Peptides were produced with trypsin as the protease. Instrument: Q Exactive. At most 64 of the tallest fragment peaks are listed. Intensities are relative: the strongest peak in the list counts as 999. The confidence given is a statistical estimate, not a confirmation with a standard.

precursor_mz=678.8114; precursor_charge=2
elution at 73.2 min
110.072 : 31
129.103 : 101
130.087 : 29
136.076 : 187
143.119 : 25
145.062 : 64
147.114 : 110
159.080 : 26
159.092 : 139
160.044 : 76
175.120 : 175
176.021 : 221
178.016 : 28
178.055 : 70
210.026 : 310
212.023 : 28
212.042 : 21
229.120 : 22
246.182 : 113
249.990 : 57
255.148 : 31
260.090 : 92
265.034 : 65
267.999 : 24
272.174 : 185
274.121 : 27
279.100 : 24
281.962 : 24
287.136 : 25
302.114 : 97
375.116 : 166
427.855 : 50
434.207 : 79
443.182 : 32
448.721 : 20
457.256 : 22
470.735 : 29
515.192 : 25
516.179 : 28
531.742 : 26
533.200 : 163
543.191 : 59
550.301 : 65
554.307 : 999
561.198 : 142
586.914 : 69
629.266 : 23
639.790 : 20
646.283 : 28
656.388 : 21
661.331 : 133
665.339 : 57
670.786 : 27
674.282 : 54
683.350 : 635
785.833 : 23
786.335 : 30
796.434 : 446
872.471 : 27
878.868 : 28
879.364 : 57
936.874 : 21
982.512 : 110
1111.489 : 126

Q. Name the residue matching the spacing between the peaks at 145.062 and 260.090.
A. With a residue mass of 115.027, aspartate (D) matches the gap of 115.028.

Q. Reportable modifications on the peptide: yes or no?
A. No modification to report.

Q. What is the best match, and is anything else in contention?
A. SGDDWIEPGQPR, probability 99%

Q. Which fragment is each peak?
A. 175.120 = y1, 272.174 = y2, 457.256 = y4, 554.307 = y5, 683.350 = y6, 796.434 = y7, 982.512 = y8, 145.062 = b2, 260.090 = b3, 375.116 = b4, 561.198 = b5, 674.282 = b6, 255.148 = y2-NH3, 665.339 = y6-H2O, 543.191 = b5-H2O, 533.200 = a5, 646.283 = a6, 274.121 = internal-DW-CO, 302.114 = internal-DW, 159.092 = immonium W

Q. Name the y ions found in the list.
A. y1, y2, y4, y5, y6, y7 and y8.

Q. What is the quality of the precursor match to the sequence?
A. The theoretical value, m/z 678.8126, yields a relative error of -1.7 ppm.